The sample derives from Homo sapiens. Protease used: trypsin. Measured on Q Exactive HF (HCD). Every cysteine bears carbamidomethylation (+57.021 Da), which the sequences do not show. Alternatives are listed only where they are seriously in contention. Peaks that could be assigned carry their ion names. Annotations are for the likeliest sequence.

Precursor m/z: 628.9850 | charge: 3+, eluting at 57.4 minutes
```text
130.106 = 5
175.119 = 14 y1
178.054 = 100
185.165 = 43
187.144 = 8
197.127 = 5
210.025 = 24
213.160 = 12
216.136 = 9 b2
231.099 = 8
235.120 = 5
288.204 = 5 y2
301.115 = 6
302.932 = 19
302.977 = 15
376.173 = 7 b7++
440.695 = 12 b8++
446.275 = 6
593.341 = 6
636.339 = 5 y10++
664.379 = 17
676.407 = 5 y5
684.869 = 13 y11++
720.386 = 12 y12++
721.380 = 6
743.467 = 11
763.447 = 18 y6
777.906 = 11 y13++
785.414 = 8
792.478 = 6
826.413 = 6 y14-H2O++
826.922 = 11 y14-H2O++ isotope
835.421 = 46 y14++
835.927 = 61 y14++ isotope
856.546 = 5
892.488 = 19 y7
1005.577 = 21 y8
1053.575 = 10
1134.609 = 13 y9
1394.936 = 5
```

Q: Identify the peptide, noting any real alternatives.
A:
#1 SKDDAPHELESQFILR (99%)
Probable second peptide in the scan: VITEEEKNFKAFASLR/3 at m/z 628.01, with b2 213.160, y4 446.275, y5 593.341, y6 664.379, y7 792.478